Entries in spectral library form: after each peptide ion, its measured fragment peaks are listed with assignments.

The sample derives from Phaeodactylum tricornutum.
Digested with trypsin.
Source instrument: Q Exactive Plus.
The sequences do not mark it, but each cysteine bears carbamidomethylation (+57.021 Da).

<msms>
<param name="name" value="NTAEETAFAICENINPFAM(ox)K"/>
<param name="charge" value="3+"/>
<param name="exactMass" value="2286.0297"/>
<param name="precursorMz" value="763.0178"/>
<peak_list>
  <p mass="171.076" abundance="199"/>
  <p mass="173.092" abundance="148" ion="internal TA"/>
  <p mass="175.118" abundance="158"/>
  <p mass="185.164" abundance="137"/>
  <p mass="188.102" abundance="263" ion="a2"/>
  <p mass="198.087" abundance="146" ion="b2-H2O"/>
  <p mass="199.071" abundance="190" ion="b2-NH3"/>
  <p mass="216.097" abundance="686" ion="b2"/>
  <p mass="219.112" abundance="135" ion="internal AF"/>
  <p mass="228.133" abundance="144" ion="internal NI"/>
  <p mass="269.123" abundance="136" ion="b3-H2O"/>
  <p mass="290.079" abundance="254" ion="internal CE"/>
  <p mass="294.147" abundance="348" ion="y2"/>
  <p mass="301.186" abundance="153" ion="y3-CH4SO"/>
  <p mass="316.165" abundance="132" ion="internal PFA"/>
  <p mass="365.183" abundance="348" ion="y3"/>
  <p mass="404.122" abundance="365" ion="internal CEN"/>
  <p mass="517.203" abundance="174" ion="internal ICEN"/>
  <p mass="545.305" abundance="602" ion="y5-CH4SO"/>
  <p mass="609.305" abundance="999" ion="y5"/>
  <p mass="659.350" abundance="375" ion="y6-CH4SO"/>
  <p mass="682.267" abundance="165"/>
  <p mass="699.291" abundance="272" ion="b7-H2O"/>
  <p mass="700.280" abundance="190" ion="b7-NH3"/>
  <p mass="717.299" abundance="147" ion="b7"/>
  <p mass="723.347" abundance="555" ion="y6"/>
  <p mass="836.428" abundance="138" ion="y7"/>
  <p mass="846.360" abundance="151" ion="b8-H2O"/>
  <p mass="847.345" abundance="219" ion="b8-NH3"/>
  <p mass="864.369" abundance="143" ion="b8"/>
  <p mass="886.478" abundance="149" ion="y8-CH4SO"/>
  <p mass="917.395" abundance="164" ion="b9-H2O"/>
  <p mass="918.384" abundance="253" ion="b9-NH3"/>
  <p mass="922.475" abundance="213"/>
  <p mass="935.399" abundance="138" ion="b9"/>
  <p mass="950.477" abundance="164" ion="y8"/>
  <p mass="1015.515" abundance="145" ion="y9-CH4SO"/>
  <p mass="1079.521" abundance="182" ion="y9"/>
  <p mass="1175.549" abundance="232" ion="y10-CH4SO"/>
  <p mass="1239.546" abundance="237" ion="y10"/>
</peak_list>
</msms>
Estimated confidence: 99%

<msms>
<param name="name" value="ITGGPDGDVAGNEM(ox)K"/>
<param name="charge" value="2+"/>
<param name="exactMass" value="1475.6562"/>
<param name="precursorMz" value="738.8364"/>
<peak_list>
  <p mass="110.071" abundance="539"/>
  <p mass="129.102" abundance="919" ion="y1-H2O"/>
  <p mass="130.085" abundance="152" ion="y1-NH3"/>
  <p mass="142.122" abundance="402"/>
  <p mass="147.112" abundance="397" ion="y1"/>
  <p mass="155.081" abundance="195" ion="internal GP"/>
  <p mass="175.118" abundance="475"/>
  <p mass="187.143" abundance="815" ion="a2"/>
  <p mass="213.086" abundance="591" ion="internal PD"/>
  <p mass="215.138" abundance="673" ion="b2"/>
  <p mass="216.098" abundance="272" ion="internal TGG"/>
  <p mass="254.150" abundance="151" ion="b3-H2O"/>
  <p mass="270.108" abundance="151" ion="internal GPD"/>
  <p mass="294.146" abundance="543" ion="y2"/>
  <p mass="385.132" abundance="344" ion="internal PDGD"/>
  <p mass="411.177" abundance="193"/>
  <p mass="442.157" abundance="145"/>
  <p mass="526.198" abundance="150"/>
  <p mass="542.746" abundance="195" ion="y11-CH4SO++"/>
  <p mass="574.744" abundance="634" ion="y11++"/>
  <p mass="594.252" abundance="999" ion="y5"/>
  <p mass="601.292" abundance="621" ion="y6-CH4SO"/>
  <p mass="603.255" abundance="197" ion="y12++"/>
  <p mass="665.291" abundance="990" ion="y6"/>
  <p mass="666.286" abundance="168"/>
  <p mass="667.314" abundance="624"/>
  <p mass="667.692" abundance="349"/>
  <p mass="700.358" abundance="343" ion="y7-CH4SO"/>
  <p mass="711.444" abundance="143"/>
  <p mass="764.353" abundance="485" ion="y7"/>
  <p mass="872.404" abundance="394" ion="y9-CH4SO"/>
  <p mass="879.376" abundance="153" ion="y8"/>
  <p mass="936.402" abundance="695" ion="y9"/>
  <p mass="950.428" abundance="342"/>
  <p mass="1051.418" abundance="307" ion="y10"/>
  <p mass="1084.470" abundance="186"/>
  <p mass="1141.489" abundance="152"/>
  <p mass="1148.481" abundance="179" ion="y11"/>
  <p mass="1198.522" abundance="547" ion="y13-CH4SO"/>
  <p mass="1262.510" abundance="346" ion="y13"/>
</peak_list>
</msms>
Estimated confidence: 99%

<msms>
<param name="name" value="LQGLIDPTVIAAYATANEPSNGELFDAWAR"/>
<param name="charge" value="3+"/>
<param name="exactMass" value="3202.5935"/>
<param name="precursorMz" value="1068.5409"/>
<peak_list>
  <p mass="225.123" abundance="74" ion="b2-NH3"/>
  <p mass="242.150" abundance="262" ion="b2"/>
  <p mass="244.092" abundance="42" ion="internal NE"/>
  <p mass="246.156" abundance="158" ion="y2"/>
  <p mass="299.171" abundance="212" ion="b3"/>
  <p mass="318.144" abundance="67"/>
  <p mass="384.262" abundance="127" ion="a4"/>
  <p mass="412.258" abundance="161" ion="b4"/>
  <p mass="432.235" abundance="103" ion="y3"/>
  <p mass="503.273" abundance="354" ion="y4"/>
  <p mass="525.341" abundance="71" ion="b5"/>
  <p mass="525.812" abundance="113"/>
  <p mass="527.284" abundance="77"/>
  <p mass="561.331" abundance="166"/>
  <p mass="596.853" abundance="114"/>
  <p mass="597.333" abundance="86"/>
  <p mass="618.301" abundance="165" ion="y5"/>
  <p mass="640.368" abundance="90" ion="b6"/>
  <p mass="668.360" abundance="107"/>
  <p mass="681.824" abundance="137" ion="y12++"/>
  <p mass="682.326" abundance="161" ion="y12++ isotope"/>
  <p mass="765.366" abundance="195" ion="y6"/>
  <p mass="878.455" abundance="201" ion="y7"/>
  <p mass="902.470" abundance="88"/>
  <p mass="937.540" abundance="180" ion="b9"/>
  <p mass="966.012" abundance="44"/>
  <p mass="966.511" abundance="83"/>
  <p mass="1064.508" abundance="153" ion="y9"/>
  <p mass="1179.560" abundance="72"/>
  <p mass="1192.689" abundance="101" ion="b12"/>
  <p mass="1265.602" abundance="103" ion="y11"/>
  <p mass="1345.620" abundance="42" ion="y12-NH3"/>
  <p mass="1353.716" abundance="82"/>
  <p mass="1362.642" abundance="999" ion="y12"/>
  <p mass="1474.681" abundance="43"/>
  <p mass="1491.690" abundance="43" ion="y13"/>
  <p mass="1492.705" abundance="77" ion="y13 isotope"/>
  <p mass="1597.898" abundance="86"/>
  <p mass="1605.730" abundance="230" ion="y14"/>
  <p mass="1677.790" abundance="85"/>
</peak_list>
</msms>
Estimated confidence: 99%

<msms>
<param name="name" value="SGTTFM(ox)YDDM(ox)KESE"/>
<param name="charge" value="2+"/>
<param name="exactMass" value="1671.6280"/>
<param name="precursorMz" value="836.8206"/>
<peak_list>
  <p mass="120.081" abundance="296" ion="immonium F"/>
  <p mass="129.102" abundance="999"/>
  <p mass="136.075" abundance="136" ion="immonium Y"/>
  <p mass="145.060" abundance="192" ion="b2"/>
  <p mass="147.112" abundance="106"/>
  <p mass="148.060" abundance="260" ion="y1"/>
  <p mass="185.092" abundance="303"/>
  <p mass="199.071" abundance="115"/>
  <p mass="200.102" abundance="206"/>
  <p mass="204.133" abundance="128"/>
  <p mass="214.086" abundance="278"/>
  <p mass="217.080" abundance="124" ion="y2-H2O"/>
  <p mass="221.128" abundance="273"/>
  <p mass="228.097" abundance="328" ion="b3-H2O"/>
  <p mass="235.091" abundance="381" ion="y2"/>
  <p mass="246.108" abundance="233" ion="b3"/>
  <p mass="276.138" abundance="147" ion="internal M(ox)K"/>
  <p mass="276.170" abundance="203"/>
  <p mass="285.119" abundance="108"/>
  <p mass="295.110" abundance="191" ion="internal FM(ox)"/>
  <p mass="311.134" abundance="411"/>
  <p mass="329.144" abundance="556" ion="b4-H2O"/>
  <p mass="431.194" abundance="105"/>
  <p mass="458.205" abundance="193"/>
  <p mass="476.215" abundance="197" ion="b5-H2O"/>
  <p mass="492.228" abundance="364" ion="y4"/>
  <p mass="541.161" abundance="135" ion="internal M(ox)YDD"/>
  <p mass="575.265" abundance="103" ion="y5-CH4SO"/>
  <p mass="605.243" abundance="129"/>
  <p mass="635.226" abundance="105"/>
  <p mass="639.264" abundance="227" ion="y5"/>
  <p mass="754.291" abundance="149" ion="y6"/>
  <p mass="798.291" abundance="128"/>
  <p mass="869.315" abundance="193" ion="y7"/>
  <p mass="968.380" abundance="218" ion="y8-CH4SO"/>
  <p mass="1032.376" abundance="278" ion="y8"/>
  <p mass="1051.418" abundance="117"/>
  <p mass="1115.415" abundance="264" ion="y9-CH4SO"/>
  <p mass="1179.417" abundance="161" ion="y9"/>
  <p mass="1262.489" abundance="164" ion="y10-CH4SO"/>
</peak_list>
</msms>
Estimated confidence: 99%

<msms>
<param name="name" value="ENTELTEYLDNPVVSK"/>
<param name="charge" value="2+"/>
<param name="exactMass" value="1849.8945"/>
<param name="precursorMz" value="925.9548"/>
<peak_list>
  <p mass="129.102" abundance="246" ion="y1-H2O"/>
  <p mass="147.112" abundance="186" ion="y1"/>
  <p mass="169.133" abundance="142" ion="internal PV-CO"/>
  <p mass="197.128" abundance="260" ion="internal PV"/>
  <p mass="199.070" abundance="115"/>
  <p mass="213.086" abundance="191" ion="internal TE-H2O"/>
  <p mass="215.138" abundance="137" ion="internal LT"/>
  <p mass="216.097" abundance="222" ion="a2"/>
  <p mass="226.081" abundance="397" ion="b2-H2O"/>
  <p mass="231.097" abundance="417" ion="internal TE"/>
  <p mass="234.144" abundance="677" ion="y2"/>
  <p mass="244.092" abundance="390" ion="b2"/>
  <p mass="281.123" abundance="144"/>
  <p mass="296.196" abundance="136" ion="internal PVV"/>
  <p mass="299.134" abundance="150"/>
  <p mass="309.118" abundance="507"/>
  <p mass="311.170" abundance="158" ion="internal NPV"/>
  <p mass="326.170" abundance="175" ion="internal TEL-H2O"/>
  <p mass="327.129" abundance="747" ion="b3-H2O"/>
  <p mass="333.212" abundance="480" ion="y3"/>
  <p mass="344.181" abundance="209" ion="internal TEL"/>
  <p mass="345.139" abundance="328" ion="b3"/>
  <p mass="426.197" abundance="161" ion="internal DNPV"/>
  <p mass="438.160" abundance="532"/>
  <p mass="439.148" abundance="189"/>
  <p mass="456.171" abundance="409" ion="b4-H2O"/>
  <p mass="457.163" abundance="117"/>
  <p mass="474.181" abundance="205" ion="b4"/>
  <p mass="529.333" abundance="999" ion="y5"/>
  <p mass="569.255" abundance="161" ion="b5-H2O"/>
  <p mass="643.375" abundance="451" ion="y6"/>
  <p mass="652.291" abundance="124"/>
  <p mass="670.302" abundance="140" ion="b6-H2O"/>
  <p mass="758.402" abundance="437" ion="y7"/>
  <p mass="871.486" abundance="414" ion="y8"/>
  <p mass="1003.055" abundance="389"/>
  <p mass="1034.550" abundance="583" ion="y9"/>
  <p mass="1163.593" abundance="372" ion="y10"/>
  <p mass="1264.639" abundance="722" ion="y11"/>
  <p mass="1377.723" abundance="302" ion="y12"/>
</peak_list>
</msms>
Estimated confidence: 99%